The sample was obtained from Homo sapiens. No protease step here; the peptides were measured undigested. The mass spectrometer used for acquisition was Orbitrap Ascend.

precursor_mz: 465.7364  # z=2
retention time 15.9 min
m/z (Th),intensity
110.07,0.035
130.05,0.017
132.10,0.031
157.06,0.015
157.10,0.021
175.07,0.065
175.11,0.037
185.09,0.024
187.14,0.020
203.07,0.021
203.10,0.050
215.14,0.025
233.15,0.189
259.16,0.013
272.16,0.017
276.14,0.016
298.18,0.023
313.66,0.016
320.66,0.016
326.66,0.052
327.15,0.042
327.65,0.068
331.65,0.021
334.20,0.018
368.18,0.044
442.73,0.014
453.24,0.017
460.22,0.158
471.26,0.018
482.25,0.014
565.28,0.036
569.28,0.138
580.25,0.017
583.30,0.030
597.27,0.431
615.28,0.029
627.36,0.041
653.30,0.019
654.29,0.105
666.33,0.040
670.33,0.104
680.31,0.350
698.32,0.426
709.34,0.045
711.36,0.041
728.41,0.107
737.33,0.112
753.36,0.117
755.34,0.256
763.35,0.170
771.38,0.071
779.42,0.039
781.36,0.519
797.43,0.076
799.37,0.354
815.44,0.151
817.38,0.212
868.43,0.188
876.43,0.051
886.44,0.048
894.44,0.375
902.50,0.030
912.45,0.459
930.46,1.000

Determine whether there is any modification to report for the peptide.
No, there is none to report.

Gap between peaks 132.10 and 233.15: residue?
Subtraction gives 101.05, which matches the residue mass of threonine (T) (101.05).

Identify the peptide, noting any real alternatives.
1) DSTRHTTL, probability 99%

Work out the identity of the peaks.
132.10  y1
233.15  y2
334.20  y3
471.26  y4
627.36  y5
728.41  y6
815.44  y7
203.07  b2
460.22  b4
597.27  b5
698.32  b6
799.37  b7
215.14  y2-H2O
453.24  y4-H2O
797.43  y7-H2O
580.25  b5-NH3
680.31  b6-H2O
781.36  b7-H2O
175.07  a2
569.28  a5
670.33  a6
771.38  a7
930.46  prec
175.11  int TT-CO
185.09  int TT-H2O
203.10  int TT
482.25  int STRH
110.07  H immonium